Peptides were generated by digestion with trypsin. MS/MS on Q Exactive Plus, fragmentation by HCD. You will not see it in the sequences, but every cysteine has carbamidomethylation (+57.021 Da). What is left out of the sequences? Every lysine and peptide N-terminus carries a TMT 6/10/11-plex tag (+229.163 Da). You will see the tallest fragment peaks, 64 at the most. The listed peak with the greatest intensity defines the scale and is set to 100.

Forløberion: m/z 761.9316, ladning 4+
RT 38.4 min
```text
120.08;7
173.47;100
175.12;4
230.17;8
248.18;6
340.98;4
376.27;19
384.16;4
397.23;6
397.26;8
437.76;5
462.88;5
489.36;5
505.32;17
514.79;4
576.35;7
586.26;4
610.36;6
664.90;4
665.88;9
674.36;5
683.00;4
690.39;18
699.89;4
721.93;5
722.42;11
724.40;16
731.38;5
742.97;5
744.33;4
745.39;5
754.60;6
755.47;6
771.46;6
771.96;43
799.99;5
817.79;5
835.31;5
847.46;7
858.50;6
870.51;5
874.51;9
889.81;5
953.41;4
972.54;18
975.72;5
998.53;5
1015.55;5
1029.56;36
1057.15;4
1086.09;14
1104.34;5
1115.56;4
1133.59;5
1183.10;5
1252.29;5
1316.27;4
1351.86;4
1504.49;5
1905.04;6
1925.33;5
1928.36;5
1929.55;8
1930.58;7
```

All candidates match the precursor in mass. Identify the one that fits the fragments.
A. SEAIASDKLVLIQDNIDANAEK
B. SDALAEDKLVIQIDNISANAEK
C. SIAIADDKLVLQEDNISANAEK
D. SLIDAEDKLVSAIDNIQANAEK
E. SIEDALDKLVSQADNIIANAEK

(E)

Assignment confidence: confident, 99%
Peak identities: 376.27 (y1), 505.32 (y2), 576.35 (y3), 690.39 (y4), 874.51 (y6), 437.76 (y6^2), 745.39 (b5), 665.88 (b8^2), 722.42 (b9^2), 771.96 (b10^2), 972.54 (b14^2), 1029.56 (b15^2), 1086.09 (b16^2), 870.51 (b12-H2O^2), 230.17 (tag ion)